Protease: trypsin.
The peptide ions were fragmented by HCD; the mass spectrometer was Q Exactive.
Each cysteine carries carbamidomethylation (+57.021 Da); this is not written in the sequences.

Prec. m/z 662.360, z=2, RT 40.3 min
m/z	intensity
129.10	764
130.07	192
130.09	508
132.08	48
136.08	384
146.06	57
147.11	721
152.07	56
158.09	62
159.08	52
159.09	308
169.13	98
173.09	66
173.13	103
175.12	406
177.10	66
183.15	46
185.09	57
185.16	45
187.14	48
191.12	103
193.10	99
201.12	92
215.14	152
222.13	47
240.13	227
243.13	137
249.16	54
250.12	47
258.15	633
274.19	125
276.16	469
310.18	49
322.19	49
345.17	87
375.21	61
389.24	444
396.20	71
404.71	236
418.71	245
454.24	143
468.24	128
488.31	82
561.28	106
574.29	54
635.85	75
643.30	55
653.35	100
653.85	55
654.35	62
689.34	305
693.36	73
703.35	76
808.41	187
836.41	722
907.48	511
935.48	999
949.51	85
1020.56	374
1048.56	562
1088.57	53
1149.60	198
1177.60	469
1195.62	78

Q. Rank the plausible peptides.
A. {"AFRGEQFVLEK": 0.99}

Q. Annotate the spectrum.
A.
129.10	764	y1-H2O
130.07	192	unknown
130.09	508	y1-NH3
132.08	48	unknown
136.08	384	unknown
146.06	57	unknown
147.11	721	y1
152.07	56	unknown
158.09	62	unknown
159.08	52	unknown
159.09	308	unknown
169.13	98	unknown
173.09	66	unknown
173.13	103	unknown
175.12	406	unknown
177.10	66	unknown
183.15	46	unknown
185.09	57	unknown
185.16	45	unknown
187.14	48	unknown
191.12	103	a2
193.10	99	unknown
201.12	92	unknown
215.14	152	int LE-CO
222.13	47	unknown
240.13	227	unknown
243.13	137	int LE
249.16	54	unknown
250.12	47	unknown
258.15	633	y2-H2O
274.19	125	unknown
276.16	469	y2
310.18	49	unknown
322.19	49	unknown
345.17	87	b6++
375.21	61	b3
389.24	444	y3
396.20	71	unknown
404.71	236	unknown
418.71	245	b7++
454.24	143	unknown
468.24	128	b8++
488.31	82	y4
561.28	106	b5
574.29	54	unknown
635.85	75	unknown
643.30	55	unknown
653.35	100	p-H2O++
653.85	55	p-NH3++
654.35	62	p-NH3++ M+1
689.34	305	b6
693.36	73	unknown
703.35	76	unknown
808.41	187	a7
836.41	722	b7
907.48	511	a8
935.48	999	b8
949.51	85	y8
1020.56	374	a9
1048.56	562	b9
1088.57	53	y9-NH3
1149.60	198	a10
1177.60	469	b10
1195.62	78	unknown

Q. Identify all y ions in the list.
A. y1, y2, y3, y4 and y8.